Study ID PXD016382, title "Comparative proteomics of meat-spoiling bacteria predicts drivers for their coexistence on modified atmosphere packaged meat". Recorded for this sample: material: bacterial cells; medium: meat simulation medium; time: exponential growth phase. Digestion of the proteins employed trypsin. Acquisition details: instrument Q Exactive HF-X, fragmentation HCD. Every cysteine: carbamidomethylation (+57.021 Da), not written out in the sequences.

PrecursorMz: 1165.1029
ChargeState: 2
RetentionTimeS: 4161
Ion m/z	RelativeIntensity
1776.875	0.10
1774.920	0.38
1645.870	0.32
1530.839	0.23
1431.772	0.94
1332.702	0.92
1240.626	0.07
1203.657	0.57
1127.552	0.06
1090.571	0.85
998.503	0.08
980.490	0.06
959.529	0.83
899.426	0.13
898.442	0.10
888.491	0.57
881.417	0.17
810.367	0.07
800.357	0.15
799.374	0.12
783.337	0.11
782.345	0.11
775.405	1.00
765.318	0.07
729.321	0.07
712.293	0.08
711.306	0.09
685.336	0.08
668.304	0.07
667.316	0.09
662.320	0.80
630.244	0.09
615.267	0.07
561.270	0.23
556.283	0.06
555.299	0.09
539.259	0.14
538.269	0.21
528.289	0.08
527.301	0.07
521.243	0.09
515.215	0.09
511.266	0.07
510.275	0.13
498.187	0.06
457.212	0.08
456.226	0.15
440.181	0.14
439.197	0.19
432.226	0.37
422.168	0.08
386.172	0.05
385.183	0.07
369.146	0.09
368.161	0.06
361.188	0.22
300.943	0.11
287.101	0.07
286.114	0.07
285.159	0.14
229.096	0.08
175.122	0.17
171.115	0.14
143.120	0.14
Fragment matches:
775.41 y7
1431.77 y13
1332.70 y12
1090.57 y10
959.53 y9
662.32 y6
1203.66 y11
888.49 y8
1774.92 y16
432.23 y4
1645.87 y15
561.27 y5
1530.84 y14
361.19 y3
538.27 b6-NH3
439.20 b5-NH3
881.42 b9-NH3
175.12 y1
456.23 b5
171.12 b2
285.16 b3
143.12 a2
799.37 b8
782.35 b8-NH3
898.44 b9
667.32 b7-NH3
555.30 b6
229.10 internal NN
527.30 a6
980.49 b10-NH3
Possible peptides:
1. AVNNGVEDVVELMAIITEAGER | very strong
Modifications: none
Monoisotopic mass: 2328.1631 Da
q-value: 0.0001
Order not shown by the fragments: A1-V2, N4-G5, G20-E21